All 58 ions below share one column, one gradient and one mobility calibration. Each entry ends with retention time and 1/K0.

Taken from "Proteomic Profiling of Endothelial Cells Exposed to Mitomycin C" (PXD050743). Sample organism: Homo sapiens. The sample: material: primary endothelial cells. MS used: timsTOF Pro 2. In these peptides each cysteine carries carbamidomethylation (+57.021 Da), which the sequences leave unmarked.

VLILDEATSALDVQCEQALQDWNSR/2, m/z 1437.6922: 59.1 min, 1/K0 1.418
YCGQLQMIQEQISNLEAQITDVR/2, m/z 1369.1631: 62.5 min, 1/K0 1.377
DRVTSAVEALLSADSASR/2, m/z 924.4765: 51.9 min, 1/K0 1.126
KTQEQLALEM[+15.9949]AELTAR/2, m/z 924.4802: 26.9 min, 1/K0 1.134
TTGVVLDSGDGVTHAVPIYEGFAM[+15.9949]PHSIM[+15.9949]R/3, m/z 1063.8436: 44.8 min, 1/K0 1.270
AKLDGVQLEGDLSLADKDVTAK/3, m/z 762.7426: 37.0 min, 1/K0 1.036
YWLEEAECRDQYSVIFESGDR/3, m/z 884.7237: 47.2 min, 1/K0 0.974
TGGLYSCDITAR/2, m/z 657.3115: 19.9 min, 1/K0 0.951
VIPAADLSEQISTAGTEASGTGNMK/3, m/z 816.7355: 38.5 min, 1/K0 1.077
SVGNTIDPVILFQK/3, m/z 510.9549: 51.8 min, 1/K0 0.799
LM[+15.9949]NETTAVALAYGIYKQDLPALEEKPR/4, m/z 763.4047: 53.5 min, 1/K0 1.041
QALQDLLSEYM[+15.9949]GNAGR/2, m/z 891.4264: 44.5 min, 1/K0 1.098
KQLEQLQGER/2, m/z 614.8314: 8.7 min, 1/K0 0.926
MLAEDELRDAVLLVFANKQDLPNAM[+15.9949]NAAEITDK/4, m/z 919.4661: 61.0 min, 1/K0 1.114
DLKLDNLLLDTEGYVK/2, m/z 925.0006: 55.5 min, 1/K0 1.178
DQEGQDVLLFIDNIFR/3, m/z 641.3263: 64.1 min, 1/K0 0.903
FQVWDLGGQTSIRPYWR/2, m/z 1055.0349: 52.0 min, 1/K0 1.230
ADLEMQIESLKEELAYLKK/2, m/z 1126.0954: 55.3 min, 1/K0 1.348
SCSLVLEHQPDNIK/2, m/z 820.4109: 19.9 min, 1/K0 1.097
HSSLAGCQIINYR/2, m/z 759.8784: 21.7 min, 1/K0 1.026
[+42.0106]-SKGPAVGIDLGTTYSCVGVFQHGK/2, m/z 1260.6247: 45.3 min, 1/K0 1.302
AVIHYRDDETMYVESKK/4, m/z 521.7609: 15.1 min, 1/K0 0.812
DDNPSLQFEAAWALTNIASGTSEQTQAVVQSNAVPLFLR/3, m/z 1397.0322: 63.5 min, 1/K0 1.263
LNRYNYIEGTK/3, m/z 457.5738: 13.4 min, 1/K0 0.726
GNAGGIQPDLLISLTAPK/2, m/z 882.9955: 55.3 min, 1/K0 1.104
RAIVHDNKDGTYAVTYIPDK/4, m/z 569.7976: 19.0 min, 1/K0 0.892
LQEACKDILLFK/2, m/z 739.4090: 35.0 min, 1/K0 1.049
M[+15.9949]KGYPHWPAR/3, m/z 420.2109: 12.1 min, 1/K0 0.800
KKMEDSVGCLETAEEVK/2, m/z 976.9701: 18.0 min, 1/K0 1.110
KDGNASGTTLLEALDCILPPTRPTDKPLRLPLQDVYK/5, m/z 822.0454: 59.7 min, 1/K0 1.015
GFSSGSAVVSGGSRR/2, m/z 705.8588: 10.7 min, 1/K0 1.073
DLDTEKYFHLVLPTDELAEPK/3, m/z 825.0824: 54.6 min, 1/K0 0.978
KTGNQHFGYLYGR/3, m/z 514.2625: 15.0 min, 1/K0 0.853
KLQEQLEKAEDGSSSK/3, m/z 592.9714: 9.9 min, 1/K0 0.890
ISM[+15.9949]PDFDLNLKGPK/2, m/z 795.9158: 33.9 min, 1/K0 1.084
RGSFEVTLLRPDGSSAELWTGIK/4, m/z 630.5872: 50.6 min, 1/K0 0.932
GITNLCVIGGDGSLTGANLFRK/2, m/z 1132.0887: 50.6 min, 1/K0 1.318
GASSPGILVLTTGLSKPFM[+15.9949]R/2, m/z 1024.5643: 53.2 min, 1/K0 1.320
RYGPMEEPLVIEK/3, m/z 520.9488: 29.7 min, 1/K0 0.816
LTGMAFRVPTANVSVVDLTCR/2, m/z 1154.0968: 51.6 min, 1/K0 1.311
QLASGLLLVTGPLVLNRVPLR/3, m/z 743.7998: 60.7 min, 1/K0 1.076
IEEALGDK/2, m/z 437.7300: 10.3 min, 1/K0 0.782
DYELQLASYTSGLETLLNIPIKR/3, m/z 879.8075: 62.4 min, 1/K0 1.101
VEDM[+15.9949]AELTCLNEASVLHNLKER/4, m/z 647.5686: 38.2 min, 1/K0 0.902
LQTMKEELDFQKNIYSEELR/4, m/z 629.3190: 37.6 min, 1/K0 0.907
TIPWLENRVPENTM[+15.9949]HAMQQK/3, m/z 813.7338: 31.5 min, 1/K0 1.031
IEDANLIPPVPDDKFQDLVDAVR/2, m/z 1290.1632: 56.7 min, 1/K0 1.325
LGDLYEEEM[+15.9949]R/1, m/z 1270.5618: 17.4 min, 1/K0 1.543
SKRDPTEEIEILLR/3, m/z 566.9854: 41.3 min, 1/K0 0.811
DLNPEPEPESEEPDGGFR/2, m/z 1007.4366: 24.9 min, 1/K0 1.117
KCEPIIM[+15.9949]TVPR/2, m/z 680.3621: 18.2 min, 1/K0 0.985
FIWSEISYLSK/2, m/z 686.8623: 53.9 min, 1/K0 0.989
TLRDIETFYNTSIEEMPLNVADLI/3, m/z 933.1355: 63.3 min, 1/K0 1.013
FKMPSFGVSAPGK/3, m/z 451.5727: 35.7 min, 1/K0 0.781
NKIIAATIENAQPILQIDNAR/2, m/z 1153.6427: 46.2 min, 1/K0 1.270
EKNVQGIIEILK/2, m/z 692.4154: 39.1 min, 1/K0 1.015
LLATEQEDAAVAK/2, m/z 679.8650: 16.6 min, 1/K0 1.014
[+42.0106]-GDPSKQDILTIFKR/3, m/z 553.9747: 43.8 min, 1/K0 0.830